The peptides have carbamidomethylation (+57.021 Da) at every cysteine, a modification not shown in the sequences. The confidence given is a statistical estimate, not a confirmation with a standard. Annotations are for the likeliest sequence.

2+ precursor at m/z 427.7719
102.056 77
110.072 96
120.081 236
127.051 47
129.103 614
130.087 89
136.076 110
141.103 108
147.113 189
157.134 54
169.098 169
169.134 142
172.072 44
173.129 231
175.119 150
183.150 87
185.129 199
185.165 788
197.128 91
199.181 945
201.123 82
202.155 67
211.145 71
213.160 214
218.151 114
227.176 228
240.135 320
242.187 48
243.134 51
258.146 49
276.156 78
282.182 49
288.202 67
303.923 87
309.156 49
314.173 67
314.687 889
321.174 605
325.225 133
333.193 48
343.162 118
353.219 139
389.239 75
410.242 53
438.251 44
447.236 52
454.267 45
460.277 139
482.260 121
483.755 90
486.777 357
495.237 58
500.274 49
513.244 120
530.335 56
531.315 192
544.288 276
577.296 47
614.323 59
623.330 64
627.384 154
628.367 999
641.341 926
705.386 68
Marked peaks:
m/z 102.06: imm E
m/z 129.10: y1-H2O
m/z 130.09: y1-NH3
m/z 147.11: y1
m/z 199.18: a2
m/z 227.18: b2
m/z 240.14: internal PAA
m/z 258.15: y2-H2O
m/z 276.16: y2
m/z 282.18: internal IPA
m/z 314.17: internal AIE
m/z 314.69: y6++
m/z 353.22: internal IPAA
m/z 389.24: y3
m/z 460.28: y4
m/z 482.26: internal PAAIE
m/z 531.32: y5
m/z 628.37: y6
Plausible peptides:
  LIPAAIEK: firm
Mods: none | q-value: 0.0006

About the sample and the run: The sample was taken from Mus musculus. Sample details: genotype: wild type; health: healthy. The digestion used trypsin. Tandem mass spectra were obtained on Q Exactive HF-X by means of HCD fragmentation.